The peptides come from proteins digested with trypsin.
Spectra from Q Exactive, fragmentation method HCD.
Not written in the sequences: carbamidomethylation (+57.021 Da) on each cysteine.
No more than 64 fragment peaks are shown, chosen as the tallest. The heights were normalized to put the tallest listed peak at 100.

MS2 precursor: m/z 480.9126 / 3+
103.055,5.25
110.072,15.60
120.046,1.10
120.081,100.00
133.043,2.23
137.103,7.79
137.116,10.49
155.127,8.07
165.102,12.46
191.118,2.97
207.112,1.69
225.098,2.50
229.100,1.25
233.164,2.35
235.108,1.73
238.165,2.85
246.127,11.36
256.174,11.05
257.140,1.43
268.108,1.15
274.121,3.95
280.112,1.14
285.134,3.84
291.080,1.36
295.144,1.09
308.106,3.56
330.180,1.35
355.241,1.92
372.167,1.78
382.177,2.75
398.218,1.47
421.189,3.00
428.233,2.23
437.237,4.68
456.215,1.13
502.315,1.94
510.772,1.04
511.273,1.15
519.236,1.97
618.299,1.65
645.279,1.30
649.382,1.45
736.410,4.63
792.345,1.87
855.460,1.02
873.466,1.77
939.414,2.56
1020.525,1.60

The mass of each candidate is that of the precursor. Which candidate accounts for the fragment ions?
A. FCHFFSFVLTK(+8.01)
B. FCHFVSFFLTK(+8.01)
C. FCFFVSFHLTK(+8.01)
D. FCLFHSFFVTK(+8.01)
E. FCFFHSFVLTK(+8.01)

Result: D, FCLFHSFFVTK(+8.01). Matched b and y ions stand at 3 for A, 3 for B, 3 for C, 14 for D and 3 for E.

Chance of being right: 0.99
Matched peaks:
imm(H) 110.072
imm(F) 120.081
imm(C(cam)) 133.043
y1-H2O+ 137.116
y1+ 155.127
internal-SF-CO 207.112
internal-HS 225.098
internal-SF 235.108
y2-H2O+ 238.165
internal-CL-CO 246.127
y2+ 256.174
internal-FH-CO 257.140
internal-CL 274.121
a2+ 280.112
internal-FH 285.134
internal-FF 295.144
b2+ 308.106
y3+ 355.241
internal-FHS 372.167
internal-SFF 382.177
internal-LFH 398.218
b3+ 421.189
y7-H2O++ 428.233
y7++ 437.237
y4+ 502.315
y8++ 510.772
y8++ iso1 511.273
internal-FHSF 519.236
y5+ 649.382
y6+ 736.410
b6+ 792.345
y7-H2O+ 855.460
y7+ 873.466
b7+ 939.414
y8+ 1020.525